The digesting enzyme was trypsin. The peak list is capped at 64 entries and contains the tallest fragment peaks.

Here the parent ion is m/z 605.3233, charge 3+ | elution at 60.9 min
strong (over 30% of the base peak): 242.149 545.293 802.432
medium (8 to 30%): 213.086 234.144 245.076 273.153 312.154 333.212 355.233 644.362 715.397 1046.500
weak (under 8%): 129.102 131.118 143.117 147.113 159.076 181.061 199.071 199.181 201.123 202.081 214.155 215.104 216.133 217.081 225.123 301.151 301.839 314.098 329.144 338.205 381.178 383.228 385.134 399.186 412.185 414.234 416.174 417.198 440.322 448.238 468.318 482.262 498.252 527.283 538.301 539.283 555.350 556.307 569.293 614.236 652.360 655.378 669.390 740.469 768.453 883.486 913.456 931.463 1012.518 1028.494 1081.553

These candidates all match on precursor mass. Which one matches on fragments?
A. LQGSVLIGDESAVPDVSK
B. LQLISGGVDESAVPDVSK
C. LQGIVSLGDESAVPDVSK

B. Count the b and y ions that match: 15 for A, 18 for B and 15 for C.

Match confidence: high, 99%
Annotation:
* 129.102 = y1-H2O
* 147.113 = y1
* 159.076 = int. SA
* 199.071 = int. ES-H2O
* 201.123 = int. IS
* 202.081 = int. SGG
* 213.086 = int. PD
* 214.155 = a2
* 215.104 = int. VD
* 216.133 = y2-H2O
* 217.081 = int. ES
* 225.123 = b2-NH3
* 234.144 = y2
* 242.149 = b2
* 245.076 = int. DE
* 273.153 = y5++
* 301.151 = int. SGGV
* 312.154 = int. VPD
* 329.144 = int. GGVD
* 333.212 = y3
* 338.205 = b3-NH3
* 355.233 = b3
* 399.186 = int. PDVS
* 440.322 = a4
* 448.238 = y4
* 468.318 = b4
* 527.283 = y5-H2O
* 545.293 = y5
* 555.350 = b5
* 644.362 = y6
* 652.360 = b7-NH3
* 669.390 = b7
* 715.397 = y7
* 740.469 = a8
* 768.453 = b8
* 802.432 = y8
* 883.486 = b9
* 913.456 = y9-H2O
* 931.463 = y9
* 1028.494 = y10-H2O
* 1046.500 = y10
* 1081.553 = b11-H2O